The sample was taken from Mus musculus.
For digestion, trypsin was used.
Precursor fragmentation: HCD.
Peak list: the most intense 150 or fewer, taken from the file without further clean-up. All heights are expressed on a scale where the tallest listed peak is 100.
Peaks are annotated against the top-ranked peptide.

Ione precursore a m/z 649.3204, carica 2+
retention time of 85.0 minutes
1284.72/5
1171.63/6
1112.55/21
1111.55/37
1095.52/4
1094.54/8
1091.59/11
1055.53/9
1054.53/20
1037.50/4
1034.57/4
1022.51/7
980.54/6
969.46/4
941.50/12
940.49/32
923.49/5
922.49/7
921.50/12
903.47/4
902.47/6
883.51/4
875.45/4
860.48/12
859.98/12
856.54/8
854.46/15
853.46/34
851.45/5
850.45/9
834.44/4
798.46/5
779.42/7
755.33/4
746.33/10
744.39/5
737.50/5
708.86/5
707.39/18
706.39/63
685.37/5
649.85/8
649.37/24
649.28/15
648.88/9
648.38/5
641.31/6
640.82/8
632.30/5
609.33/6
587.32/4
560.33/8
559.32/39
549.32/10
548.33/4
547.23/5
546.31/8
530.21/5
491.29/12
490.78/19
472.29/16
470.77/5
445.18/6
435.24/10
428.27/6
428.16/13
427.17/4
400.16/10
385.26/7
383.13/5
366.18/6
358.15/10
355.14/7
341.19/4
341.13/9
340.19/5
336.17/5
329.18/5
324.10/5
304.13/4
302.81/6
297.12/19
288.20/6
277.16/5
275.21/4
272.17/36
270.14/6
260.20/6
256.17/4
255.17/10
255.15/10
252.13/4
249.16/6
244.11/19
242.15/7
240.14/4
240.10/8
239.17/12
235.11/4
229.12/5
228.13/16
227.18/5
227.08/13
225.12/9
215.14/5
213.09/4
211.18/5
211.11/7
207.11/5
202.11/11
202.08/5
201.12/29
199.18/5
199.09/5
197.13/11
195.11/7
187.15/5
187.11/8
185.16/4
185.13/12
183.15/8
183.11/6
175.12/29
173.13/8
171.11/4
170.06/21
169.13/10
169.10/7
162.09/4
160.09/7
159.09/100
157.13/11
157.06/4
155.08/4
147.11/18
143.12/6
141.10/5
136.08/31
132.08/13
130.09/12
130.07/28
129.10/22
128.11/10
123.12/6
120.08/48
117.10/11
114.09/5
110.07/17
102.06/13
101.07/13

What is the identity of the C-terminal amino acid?
Arginine, written R.

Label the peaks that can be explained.
mz,ion
175.12,y1 +R
272.17,y2 +P
385.26,y3 +L
472.29,y4 +S
559.32,y5 +S
706.39,y6 +F
853.46,y7 +F
940.49,y8 +S
1054.53,y9 +N
1111.55,y10 +G
244.11,b2 +WG
358.15,b3 +N
445.18,b4 +S
255.15,y2-NH3
922.49,y8-H2O
1037.50,y9-NH3
341.13,b3-NH3
427.17,b4-H2O
428.16,b4-NH3
173.13,int SL-CO
183.11,int SL-H2O
201.12,int SL
202.08,int NS
207.11,int SF-CO
235.11,int SF
120.08,immonium F
159.09,immonium W
160.09,immonium W M+1
560.33,y5 M+1
707.39,y6 M+1
854.46,y7 M+1
923.49,y8-H2O M+1
941.50,y8 M+1
1055.53,y9 M+1
1112.55,y10 M+1

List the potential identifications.
WGNSFFSSLPR
Match confidence: high

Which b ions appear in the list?
b2, b3 and b4.